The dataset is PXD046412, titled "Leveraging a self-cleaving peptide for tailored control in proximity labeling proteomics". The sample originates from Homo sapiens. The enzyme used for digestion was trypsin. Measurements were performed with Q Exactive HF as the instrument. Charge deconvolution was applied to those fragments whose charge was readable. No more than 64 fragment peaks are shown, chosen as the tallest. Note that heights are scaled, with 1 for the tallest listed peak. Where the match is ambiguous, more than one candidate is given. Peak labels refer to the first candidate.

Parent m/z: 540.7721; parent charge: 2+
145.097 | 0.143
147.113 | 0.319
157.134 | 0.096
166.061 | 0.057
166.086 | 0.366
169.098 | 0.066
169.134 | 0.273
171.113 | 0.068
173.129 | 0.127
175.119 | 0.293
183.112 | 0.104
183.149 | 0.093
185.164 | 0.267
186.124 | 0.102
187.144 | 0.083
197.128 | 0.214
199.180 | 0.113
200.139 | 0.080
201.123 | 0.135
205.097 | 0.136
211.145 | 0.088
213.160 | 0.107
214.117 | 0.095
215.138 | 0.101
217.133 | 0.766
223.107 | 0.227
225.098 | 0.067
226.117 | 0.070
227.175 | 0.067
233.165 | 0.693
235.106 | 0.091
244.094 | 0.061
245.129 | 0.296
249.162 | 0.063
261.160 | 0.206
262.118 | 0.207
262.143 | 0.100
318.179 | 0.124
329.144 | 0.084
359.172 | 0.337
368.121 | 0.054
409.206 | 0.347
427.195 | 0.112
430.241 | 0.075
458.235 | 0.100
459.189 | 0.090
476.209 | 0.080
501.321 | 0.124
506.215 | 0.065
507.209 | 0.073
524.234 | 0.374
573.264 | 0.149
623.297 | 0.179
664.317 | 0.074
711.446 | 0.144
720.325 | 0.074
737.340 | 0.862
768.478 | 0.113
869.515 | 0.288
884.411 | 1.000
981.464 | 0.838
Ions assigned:
147.113 → y1
262.143 → y2
409.206 → y3
524.234 → y4
623.297 → y5
737.340 → y6
884.411 → y7
981.464 → y8
197.128 → b2
458.235 → b4
506.215 → y4-18
507.209 → y4-17
720.325 → y6-17
169.134 → a2
430.241 → a4
329.144 → internal NVD
359.172 → internal PFN
476.209 → internal FNVD
573.264 → internal PFNVD
Leading candidate: VPFNVDFDK (very high, 99%)
Modified residues: none | Elemental formula: C51H73N11O15 | Calculated mass: 1079.5288 Da | Error: +0.8 ppm | Cleavages seen: 8 of 8 | Source protein: E3 ubiquitin-protein ligase RNF213 (RNF213, Q63HN8) | Measured neutral mass: 1079.530 Da